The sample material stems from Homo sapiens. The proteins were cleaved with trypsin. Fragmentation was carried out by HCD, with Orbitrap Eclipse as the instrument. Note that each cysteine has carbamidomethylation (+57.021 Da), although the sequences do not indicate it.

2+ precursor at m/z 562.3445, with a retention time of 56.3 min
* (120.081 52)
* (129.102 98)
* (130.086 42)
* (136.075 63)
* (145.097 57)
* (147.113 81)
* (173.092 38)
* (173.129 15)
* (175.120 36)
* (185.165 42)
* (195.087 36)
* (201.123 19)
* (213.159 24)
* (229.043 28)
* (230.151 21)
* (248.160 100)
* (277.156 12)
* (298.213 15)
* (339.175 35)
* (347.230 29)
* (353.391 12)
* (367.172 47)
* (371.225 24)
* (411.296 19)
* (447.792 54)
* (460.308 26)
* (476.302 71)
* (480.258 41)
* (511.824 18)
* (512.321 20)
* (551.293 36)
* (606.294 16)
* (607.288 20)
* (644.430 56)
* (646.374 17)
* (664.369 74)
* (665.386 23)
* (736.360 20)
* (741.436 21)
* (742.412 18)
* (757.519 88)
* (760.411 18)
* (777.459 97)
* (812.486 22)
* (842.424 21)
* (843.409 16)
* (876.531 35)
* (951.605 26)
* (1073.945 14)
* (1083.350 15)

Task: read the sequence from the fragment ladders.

With m/z 562.3445 and charge 2+, the precursor has a neutral mass of 1122.674 Da.

Here is the y series, read from the C-terminus and starting from water plus a proton (19.018):
y1 147.113: +128.095 = K
y2 248.160: +101.047 = T
y3 347.230: +99.070 = V
y4 460.308: +113.078 = L/I
y6 644.430: +184.122 = tentatively A + L/I, order unknown
y7 757.519: +113.089 = L/I
y9 951.605: +194.086 = tentatively G + H, or P + P, order unknown
Interval from the last y ion to the full peptide (MH+): 172.08 = tentatively A + T, order unknown

b ladder (N-terminus first), start = proton (1.007):
b2 173.092: +172.085 = tentatively A + T, order unknown
b4 367.172: +194.080 = tentatively G + H, order unknown
b5 480.258: +113.086 = L/I
b6 551.293: +71.035 = A
b7 664.369: +113.076 = L/I
b8 777.459: +113.090 = L/I
b9 876.531: +99.072 = V
Remainder from the last b ion to MH+ minus water: 229.14 = tentatively K + T, order unknown

The steps fix <gap 172.085><gap 194.080>LALLVTK, where a mass stands for residues that they leave open. Read L as L or I.

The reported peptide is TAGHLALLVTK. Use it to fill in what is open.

TA accounts for the 172.085 gap (calc. 172.085).
GH accounts for the 194.080 gap (calc. 194.080).
Its calculated mass is 1122.676 Da, and the precursor gives 1122.674.

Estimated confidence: 99%
Peaks accounted for: y2 (248.160); y1-H2O (129.102); b8 (777.459); y7 (757.519); y1 (147.113); b7 (664.369); y9^2 (476.302); a2 (145.097); y6 (644.430); y8^2 (447.792); b4 (367.172); y1-NH3 (130.086); internal LV-CO (185.165); b5 (480.258); b2 (173.092); b6 (551.293); internal GH (195.087); b9 (876.531); a4 (339.175); y3 (347.230); y9 (951.605); y4 (460.308); internal LV (213.159); y2-H2O (230.151); y10^2 iso1 (512.321); internal VT (201.123); internal LALL (411.296); y10^2 (511.824); b7-H2O (646.374); internal LAL (298.213); internal VT-CO (173.129)